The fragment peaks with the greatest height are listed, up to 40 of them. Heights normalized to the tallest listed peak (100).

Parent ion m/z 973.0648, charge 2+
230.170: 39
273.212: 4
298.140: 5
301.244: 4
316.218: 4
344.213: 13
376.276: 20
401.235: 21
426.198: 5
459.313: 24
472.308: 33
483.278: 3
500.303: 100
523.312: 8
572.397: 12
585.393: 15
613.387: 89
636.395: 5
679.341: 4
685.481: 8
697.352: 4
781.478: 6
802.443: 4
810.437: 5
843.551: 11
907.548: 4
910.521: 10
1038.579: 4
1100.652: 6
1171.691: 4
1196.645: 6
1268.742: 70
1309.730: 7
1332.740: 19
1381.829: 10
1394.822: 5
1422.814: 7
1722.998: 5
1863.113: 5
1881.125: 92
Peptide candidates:
1. (tmt)-NGVIPAEQGTLIM(ox)K(tmt) | 99%
Elemental formula: C80[13C]8H151N19[15N]2O25S; Error: +1.6 ppm; Matched intensity: 82%; Backbone bonds with an ion: 11 of 13; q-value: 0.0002; Observed mass: 1944.115 Da; Order taken from the database: P5-A6, G9-T10
Peak identities: [(230.17, "cleaved tag"), (298.14, "int(PAE)"), (316.22, "a1"), (344.21, "b1"), (376.28, "y1"), (401.24, "b2"), (426.20, "int(PAEQ)"), (459.31, "y2-64"), (472.31, "a3"), (483.28, "b3-17"), (500.30, "b3"), (523.31, "y2"), (572.40, "y3-64"), (585.39, "a4"), (613.39, "b4"), (636.40, "y3"), (685.48, "y4-64"), (781.48, "b6"), (843.55, "y6-64"), (907.55, "y6"), (910.52, "b7"), (1038.58, "b8"), (1100.65, "y8-64"), (1171.69, "y9-64"), (1196.65, "b10"), (1268.74, "y10-64"), (1309.73, "b11"), (1332.74, "y10"), (1381.83, "y11-64"), (1394.82, "a12"), (1422.81, "b12")]

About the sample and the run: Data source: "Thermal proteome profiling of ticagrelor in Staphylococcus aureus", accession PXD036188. The sample comes from Staphylococcus aureus. Sample details: tmt mix: ticagrelor doses and temperatures (2D thermal proteome profiling). Digested with trypsin. Spectra from Q Exactive.